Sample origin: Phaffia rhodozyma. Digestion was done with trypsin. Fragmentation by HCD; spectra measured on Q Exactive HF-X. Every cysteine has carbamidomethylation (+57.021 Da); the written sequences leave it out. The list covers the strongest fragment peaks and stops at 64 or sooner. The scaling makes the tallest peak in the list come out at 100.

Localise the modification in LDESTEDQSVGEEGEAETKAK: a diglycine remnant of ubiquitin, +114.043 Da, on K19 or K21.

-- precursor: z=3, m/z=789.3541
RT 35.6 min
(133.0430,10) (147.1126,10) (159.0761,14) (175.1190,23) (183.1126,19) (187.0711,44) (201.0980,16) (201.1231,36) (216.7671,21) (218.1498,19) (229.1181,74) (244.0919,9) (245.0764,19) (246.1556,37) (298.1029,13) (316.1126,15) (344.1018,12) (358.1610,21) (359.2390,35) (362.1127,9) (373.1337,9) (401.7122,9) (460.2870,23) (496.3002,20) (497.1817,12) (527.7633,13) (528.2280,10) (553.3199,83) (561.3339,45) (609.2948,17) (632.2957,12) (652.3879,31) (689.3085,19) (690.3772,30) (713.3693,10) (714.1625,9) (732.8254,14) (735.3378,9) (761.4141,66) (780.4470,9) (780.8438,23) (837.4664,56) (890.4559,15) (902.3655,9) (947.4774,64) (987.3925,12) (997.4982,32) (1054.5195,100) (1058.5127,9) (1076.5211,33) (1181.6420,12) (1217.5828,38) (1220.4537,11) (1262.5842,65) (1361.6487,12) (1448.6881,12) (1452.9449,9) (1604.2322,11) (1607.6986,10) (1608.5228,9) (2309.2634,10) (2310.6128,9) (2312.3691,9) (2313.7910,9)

The modification is assigned to K19: LDESTEDQSVGEEGEAETK(+114.04)AK. Agreement with y(1) at 147.1126 and y(2) at 218.1498 is found for K19 but not for K21.

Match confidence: near certain
Ions assigned: y(1) 147.11, a(2) 201.12, y(2) 218.15, b(2) 229.12, int. GEE-18 298.10, int. GEE 316.11, b(3) 358.16, int. EDQ 373.13, y(3) 460.29, b(5)-18 528.23, y(4) 561.33, y(5) 690.38, y(6) 761.41, y(7) 890.46, y(8) 947.48, b(9)-18 987.39, y(9)-18 1058.51, y(9) 1076.52, y(11) 1262.58, y(12) 1361.65, y(13) 1448.69